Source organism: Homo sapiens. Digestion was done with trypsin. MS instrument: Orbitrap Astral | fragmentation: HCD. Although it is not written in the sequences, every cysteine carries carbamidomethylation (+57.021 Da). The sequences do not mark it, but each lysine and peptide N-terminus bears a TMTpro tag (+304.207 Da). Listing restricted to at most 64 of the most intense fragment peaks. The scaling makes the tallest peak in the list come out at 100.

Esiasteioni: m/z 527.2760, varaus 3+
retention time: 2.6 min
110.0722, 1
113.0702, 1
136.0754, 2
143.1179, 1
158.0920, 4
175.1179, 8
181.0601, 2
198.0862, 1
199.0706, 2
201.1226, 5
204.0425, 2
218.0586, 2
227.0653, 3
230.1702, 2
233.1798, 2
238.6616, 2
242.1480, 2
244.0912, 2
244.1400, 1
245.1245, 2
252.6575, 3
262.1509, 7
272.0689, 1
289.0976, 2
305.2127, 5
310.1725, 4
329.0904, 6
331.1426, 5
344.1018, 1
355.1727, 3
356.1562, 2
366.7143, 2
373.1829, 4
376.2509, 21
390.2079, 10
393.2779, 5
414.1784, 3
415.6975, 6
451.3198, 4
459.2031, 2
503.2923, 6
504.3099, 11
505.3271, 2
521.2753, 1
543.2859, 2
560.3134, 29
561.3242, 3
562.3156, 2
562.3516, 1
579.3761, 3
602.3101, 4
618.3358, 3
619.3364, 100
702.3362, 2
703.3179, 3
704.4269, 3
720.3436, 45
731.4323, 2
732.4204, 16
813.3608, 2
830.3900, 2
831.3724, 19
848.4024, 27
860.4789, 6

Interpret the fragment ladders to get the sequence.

Precursor m/z = 527.2760, charge = 3+, neutral mass = 1578.806 Da.

y series, C-terminal end first, starting from the mass of water plus a proton (19.018):
y1 175.1179: +156.1001 = R
y2 262.1509: +87.0330 = S
y3 390.2079: +128.0570 = Q
y4 503.2923: +113.0844 = L/I
y5 560.3134: +57.0211 = G
y6 720.3436: +160.0302 = C(+57.02)
y7 848.4024: +128.0588 = Q
MH+ exceeds the last y ion by 731.41, corresponding to an unread stretch

b series, read from the N-terminus, beginning at a proton (1.007):
b1 376.2509: +375.2436 = A with the terminal +304.21
b2 504.3099: +128.0590 = Q
b3 619.3364: +115.0265 = D
b4 732.4204: +113.0840 = L/I
b5 860.4789: +128.0585 = Q

Result: AQDIQCGLQSR, 1578.811 Da (calculated). The ladders do not distinguish L from I.

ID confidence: high, 99%
Peak annotations:
- y1, 175.1179
- y2, 262.1509
- y3, 390.2079
- y4, 503.2923
- y5, 560.3134
- y6, 720.3436
- y7, 848.4024
- b1, 376.2509
- b2, 504.3099
- b3, 619.3364
- b4, 732.4204
- b5, 860.4789
- y1-NH3, 158.0920
- y2-H2O, 244.1400
- y2-NH3, 245.1245
- y3-NH3, 373.1829
- y5-NH3, 543.2859
- y6-H2O, 702.3362
- y6-NH3, 703.3179
- y7-H2O, 830.3900
- y7-NH3, 831.3724
- y7-H2O++, 415.6975
- b3-NH3, 602.3101
- a4, 704.4269
- precursor-H2O+++, 521.2753
- int(CG), 218.0586
- int(IQ), 242.1480
- int(QD), 244.0912
- int(QC), 289.0976
- int(CGL), 331.1426
- int(IQCG), 459.2031
- intact tag, 305.2127